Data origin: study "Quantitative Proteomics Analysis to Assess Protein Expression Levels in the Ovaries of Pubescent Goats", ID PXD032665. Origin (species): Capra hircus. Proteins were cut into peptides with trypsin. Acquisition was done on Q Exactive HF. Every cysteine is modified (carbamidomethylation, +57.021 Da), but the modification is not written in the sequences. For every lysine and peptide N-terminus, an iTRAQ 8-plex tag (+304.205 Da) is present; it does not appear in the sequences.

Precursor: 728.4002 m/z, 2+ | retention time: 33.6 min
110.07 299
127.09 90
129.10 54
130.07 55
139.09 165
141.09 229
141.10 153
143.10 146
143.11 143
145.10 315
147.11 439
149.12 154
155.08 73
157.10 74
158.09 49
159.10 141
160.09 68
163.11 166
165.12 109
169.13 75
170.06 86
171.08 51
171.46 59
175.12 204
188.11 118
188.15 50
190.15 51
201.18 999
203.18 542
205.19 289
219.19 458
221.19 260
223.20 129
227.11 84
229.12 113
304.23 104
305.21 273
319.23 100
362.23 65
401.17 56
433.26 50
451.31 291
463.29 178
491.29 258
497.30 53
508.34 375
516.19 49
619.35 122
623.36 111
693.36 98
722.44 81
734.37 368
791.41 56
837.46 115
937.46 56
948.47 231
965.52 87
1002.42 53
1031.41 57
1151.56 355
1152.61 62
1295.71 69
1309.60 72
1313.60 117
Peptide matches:
  WQDVDGK	99%
Mods: only the fixed ones
Elemental formula: C51[13C]14H102N16[15N]2O19
Calculated mass: 1454.7979 Da
Explained intensity: 21%
Bonds covered: 6 of 6
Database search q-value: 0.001
Species: Capra hircus
Neutral mass: 1454.786 Da
What each peak is: y1 = 451.31; a1 = 463.29; b1 = 491.29; y2 = 508.34; b2 = 619.35; y3 = 623.36; y4 = 722.44; b3 = 734.37; y5 = 837.46; b5 = 948.47; y6 = 965.52